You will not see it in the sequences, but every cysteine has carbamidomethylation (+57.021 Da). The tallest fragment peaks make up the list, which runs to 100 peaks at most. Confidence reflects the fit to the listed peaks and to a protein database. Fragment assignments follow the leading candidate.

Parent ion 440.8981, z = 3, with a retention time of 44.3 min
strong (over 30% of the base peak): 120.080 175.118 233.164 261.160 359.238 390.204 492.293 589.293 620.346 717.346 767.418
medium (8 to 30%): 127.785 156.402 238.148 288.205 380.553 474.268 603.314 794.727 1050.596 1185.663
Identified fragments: y1 175.118, y2 288.205, y3 359.238, y4 474.268, y5 589.293, y7 717.346, b2 261.160, b3 390.204, a2 233.164, imm(F) 120.080
Peptide: LFEITGADDAIR
Match confidence: almost certain
Chemical formula: C58H93N15O20; Precursor error: +0.3 ppm; Bond coverage: 8 of 11; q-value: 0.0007; Protein match: Condensin complex subunit 1 (dpy-28, Q9U2M1); Protein's organism: Caenorhabditis elegans; Precursor neutral mass: 1319.672 Da

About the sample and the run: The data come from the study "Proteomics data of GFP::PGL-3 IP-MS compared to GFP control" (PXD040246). Organism(s): Caenorhabditis elegans. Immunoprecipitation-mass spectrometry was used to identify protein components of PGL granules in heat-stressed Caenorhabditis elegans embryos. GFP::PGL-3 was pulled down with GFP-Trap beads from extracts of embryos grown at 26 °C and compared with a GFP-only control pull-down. The sample: material: embryos; treatment: heat stress (26 °C); extract: GFP-Trap immunoprecipitation. Protease used: trypsin. Run on Orbitrap Exploris 480, fragmented with HCD.